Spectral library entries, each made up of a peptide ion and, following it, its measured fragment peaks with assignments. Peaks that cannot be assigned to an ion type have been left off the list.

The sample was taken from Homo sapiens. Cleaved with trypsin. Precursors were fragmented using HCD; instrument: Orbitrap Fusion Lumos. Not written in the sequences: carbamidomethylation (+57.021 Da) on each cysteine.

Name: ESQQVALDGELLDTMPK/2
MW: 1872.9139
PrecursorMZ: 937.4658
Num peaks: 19
215.138 17 int. EL-CO
216.097 12 int. SQ
243.133 12 int. EL
244.165 31 y2
257.124 11 int. QQ
327.129 25 b3-H2O
344.155 21 int. SQQ
455.187 25 b4-H2O
473.197 21 b4
476.253 11 y4
554.256 22 b5-H2O
572.266 13 b5
591.277 12 y5
928.441 33 b9
1003.511 37 y9
1118.540 55 y10
1231.623 51 y11
1302.658 100 y12
1401.722 29 y13
P(correct): 99%

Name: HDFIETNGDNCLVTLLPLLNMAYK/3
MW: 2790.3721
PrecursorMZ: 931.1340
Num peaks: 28
120.080 7 immonium F
129.102 6 y1-H2O
183.148 7 int. LP-CO
211.143 6 int. LP
215.138 6 int. TL
253.092 5 b2
475.260 10 y8^2+
513.244 10 b4
626.297 7 y5
642.288 13 b5
652.253 34 b11^2+
708.794 7 b12^2+
739.380 6 y6
799.848 9 b14-H2O^2+
808.854 6 b14^2+
809.355 8 b14^2+ iso1
857.379 6 b7
949.516 100 y8
1029.426 6 b9
1062.601 25 y9
1143.465 5 b10
1175.684 8 y10
1276.733 18 y11
1303.501 16 b11
1375.802 8 y12
1416.584 10 b12
1515.655 5 b13
1598.693 7 b14-H2O
P(correct): 99%

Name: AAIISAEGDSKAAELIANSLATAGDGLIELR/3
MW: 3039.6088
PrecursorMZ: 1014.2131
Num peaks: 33
175.118 16 y1
256.165 32 b3
288.203 21 y2
341.254 8 a4
369.249 11 b4
417.245 22 y3
530.330 15 y4
656.359 9 b7
657.829 31 b14^2+
700.434 44 y6
714.371 20 b15^2+
770.912 10 b16^2+
806.433 7 b17^2+
815.459 10 y7
828.406 6 b9
872.482 98 y8
897.963 11 b19-H2O^2+
906.969 21 b19^2+
943.519 49 y9
1044.566 72 y10
1097.588 11 y11-H2O
1114.570 8 b12
1115.603 100 y11
1185.608 13 b13
1228.687 27 y12
1314.653 28 b14
1411.751 7 y14-H2O
1427.734 27 b15
1429.759 26 y14
1483.775 8 y15-NH3
1500.803 17 y15
1540.814 20 b16
1541.819 22 b16 iso1
P(correct): 99%

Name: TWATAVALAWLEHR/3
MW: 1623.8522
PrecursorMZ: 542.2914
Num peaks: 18
159.091 28 immonium W
173.092 13 int. AT
175.118 24 y1
242.149 14 int. AVA
260.139 100 a2
288.134 51 b2
312.177 27 y2
441.219 32 y3
498.274 26 y8^2+
547.807 13 y9^2+
554.304 30 y4
633.853 13 y11^2+
669.369 44 y12^2+
740.384 79 y5
811.420 82 y6
924.505 52 y7
995.540 82 y8
1094.608 16 y9
P(correct): 99%